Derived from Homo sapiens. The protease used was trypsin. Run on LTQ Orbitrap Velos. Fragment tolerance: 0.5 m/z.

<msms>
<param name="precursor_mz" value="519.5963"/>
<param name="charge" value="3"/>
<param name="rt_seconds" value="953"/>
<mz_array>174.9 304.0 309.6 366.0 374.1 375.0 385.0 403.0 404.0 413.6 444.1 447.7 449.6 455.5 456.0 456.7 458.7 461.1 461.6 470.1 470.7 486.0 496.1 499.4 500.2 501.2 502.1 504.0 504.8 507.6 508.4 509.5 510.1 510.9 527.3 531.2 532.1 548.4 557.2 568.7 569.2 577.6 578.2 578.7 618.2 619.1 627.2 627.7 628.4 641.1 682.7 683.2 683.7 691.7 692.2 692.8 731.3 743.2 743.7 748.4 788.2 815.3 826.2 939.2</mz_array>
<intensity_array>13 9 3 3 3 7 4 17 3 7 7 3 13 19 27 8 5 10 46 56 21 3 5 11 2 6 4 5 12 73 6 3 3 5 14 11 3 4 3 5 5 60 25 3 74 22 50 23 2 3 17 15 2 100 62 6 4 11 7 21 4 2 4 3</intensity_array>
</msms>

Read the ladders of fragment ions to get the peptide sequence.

For precursor m/z 519.5963 and charge 3+: neutral mass 1555.767 Da.

Take water plus a proton (19.018) as the start and read the y series from the C-terminus:
y 444.1: +425.1 = a gap, not read here
y 531.2: +87.1 = S
y 618.2: +87.0 = S
y 731.3: +113.1 = L/I
y 788.2: +56.9 = G
How far from the last y ion to MH+? 768.6 = a gap, not read here

Series: b; read from: N-terminus; start: a proton (1.007):
b2 174.9: +173.9 = possibly A + C, or S + S (order not shown)
b3 304.0: +129.1 = E
b4 403.0: +99.0 = V
b5 504.0: +101.0 = T
b6 641.1: +137.1 = H
b8 826.2: +185.1 = possibly A + N, or G + K/Q (order not shown)
b9 939.2: +113.0 = L/I

The complement of y 788.2 lies 128.5 from b 641.1: K/Q

Combined: [gap 173.9]EVTH(K/Q)GLSS[gap 425.1]. These steps give only the mass of each gap. I and L are not distinguished.

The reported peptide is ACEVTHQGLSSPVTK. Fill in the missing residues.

Gap 173.9 -> AC (174.046)
Gap 425.1 -> PVTK (425.264)
Whole peptide: calculated 1555.766 Da, measured 1555.767.

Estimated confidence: 99%
Peak assignments: 444.1 = y4 | 531.2 = y5 +S | 618.2 = y6 +S | 731.3 = y7 +L | 788.2 = y8 +G | 458.7 = y9 2+ +Q | 527.3 = y10 2+ +H | 577.6 = y11 2+ +T | 627.2 = y12 2+ +V | 691.7 = y13 2+ +E | 743.2 = y14 2+ +C | 174.9 = b2 +AC | 304.0 = b3 +E | 403.0 = b4 +V | 504.0 = b5 +T | 641.1 = b6 +H | 826.2 = b8 +QG | 413.6 = b8 2+ | 939.2 = b9 +L | 470.1 = b9 2+ | 557.2 = b11 2+ +SS | 449.6 = y9-H2O 2+ | 682.7 = y13-H2O 2+ | 461.1 = b9-H2O 2+ | 504.8 = b10-H2O 2+ | 404.0 = b4 isotope | 532.1 = y5 isotope | 619.1 = y6 isotope